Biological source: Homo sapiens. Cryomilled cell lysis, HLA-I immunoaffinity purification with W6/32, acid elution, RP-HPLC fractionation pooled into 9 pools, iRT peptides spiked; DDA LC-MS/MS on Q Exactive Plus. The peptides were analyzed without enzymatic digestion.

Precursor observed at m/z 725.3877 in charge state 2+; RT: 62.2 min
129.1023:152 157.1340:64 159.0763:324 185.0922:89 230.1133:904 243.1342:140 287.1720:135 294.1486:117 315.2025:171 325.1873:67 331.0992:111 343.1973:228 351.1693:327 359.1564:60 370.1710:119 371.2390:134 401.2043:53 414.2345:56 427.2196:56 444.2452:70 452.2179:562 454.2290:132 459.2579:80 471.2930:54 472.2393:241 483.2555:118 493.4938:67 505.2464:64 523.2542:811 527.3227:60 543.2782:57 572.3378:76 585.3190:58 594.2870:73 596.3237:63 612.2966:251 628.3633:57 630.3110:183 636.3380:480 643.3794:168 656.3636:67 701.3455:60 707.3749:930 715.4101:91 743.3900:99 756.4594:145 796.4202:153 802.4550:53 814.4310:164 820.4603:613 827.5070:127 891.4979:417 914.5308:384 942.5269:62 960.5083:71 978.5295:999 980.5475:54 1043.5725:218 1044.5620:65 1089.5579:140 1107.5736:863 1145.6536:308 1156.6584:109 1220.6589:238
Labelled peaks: b_2 159.0763; b_3 230.1133; internal LE 243.1342; y_3-CH4SO 287.1720; y_2 294.1486; a_4 315.2025; b_4-H2O 325.1873; b_4 343.1973; y_3 351.1693; internal ALES 401.2043; a_5 444.2452; y_4 452.2179; b_5-H2O 454.2290; y_5-CH4SO 459.2579; b_5 472.2393; y_5-H2O 505.2464; y_5 523.2542; y_6-CH4SO 572.3378; b_7-H2O 612.2966; b_7 630.3110; y_6 636.3380; y_7-CH4SO 643.3794; y_7 707.3749; b_8 743.3900; y_8-CH4SO 756.4594; b_9-H2O 796.4202; y_8-H2O 802.4550; b_9 814.4310; y_8 820.4603; y_9 891.4979; y_10-CH4SO 914.5308; y_10 978.5295; b_11-H2O 980.5475; y_11-CH4SO 1043.5725; y_11-H2O 1089.5579; y_11 1107.5736; y_12-CH4SO 1156.6584; y_12 1220.6589
Call: TGALESAIAIATGKM(ox) (prob. 0.99)
Modified residues: oxidation on M15; Molecular formula: C61H108N16O22S; Theoretical neutral mass: 1448.7545 Da; Precursor mass error: +4.4 ppm; Share of listed intensity explained: 83%; Cleavages seen: 12 of 14; Protein's organism: Homo sapiens; Neutral mass: 1448.761 Da; Order taken from the database: T1-G2, K14-M15